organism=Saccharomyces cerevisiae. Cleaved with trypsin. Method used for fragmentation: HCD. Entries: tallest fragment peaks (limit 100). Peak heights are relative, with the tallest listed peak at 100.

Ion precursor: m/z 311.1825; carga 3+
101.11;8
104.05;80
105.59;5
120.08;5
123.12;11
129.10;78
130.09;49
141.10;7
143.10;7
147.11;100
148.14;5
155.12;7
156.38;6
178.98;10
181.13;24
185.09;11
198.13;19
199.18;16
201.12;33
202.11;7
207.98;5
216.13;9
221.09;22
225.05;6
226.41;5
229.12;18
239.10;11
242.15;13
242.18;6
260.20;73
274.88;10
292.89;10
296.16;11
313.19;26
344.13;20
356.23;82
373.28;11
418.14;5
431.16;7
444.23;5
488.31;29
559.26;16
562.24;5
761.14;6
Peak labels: 147.11 (y1), 260.20 (y2), 373.28 (y3), 488.31 (y4), 216.13 (b2), 313.19 (b3), 444.23 (b4), 559.26 (b5), 129.10 (y1-18), 130.09 (y1-17), 198.13 (b2-18), 296.16 (b3-17), 101.11 (a1), 185.09 (SP internal), 201.12 (DI-28 internal), 229.12 (DI internal), 344.13 (PMD internal), 431.16 (SPMD internal), 104.05 (imm M)
Suggested sequence: KSPMDIIK, probability 99%
Modified residues: none
Chemical formula: C41H74N10O12S
Calculated monoisotopic mass: 930.5208 Da
Mass error: +5.2 ppm
Explained intensity: 67%
Bond coverage: 6 of 7
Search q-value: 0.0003
Protein match: Altered inheritance of mitochondria protein 9, mitochondrial (AIM9, P40053)
Residues: 339-346
Observed mass: 930.526 Da
Order not fixed by the main ion series: K1-S2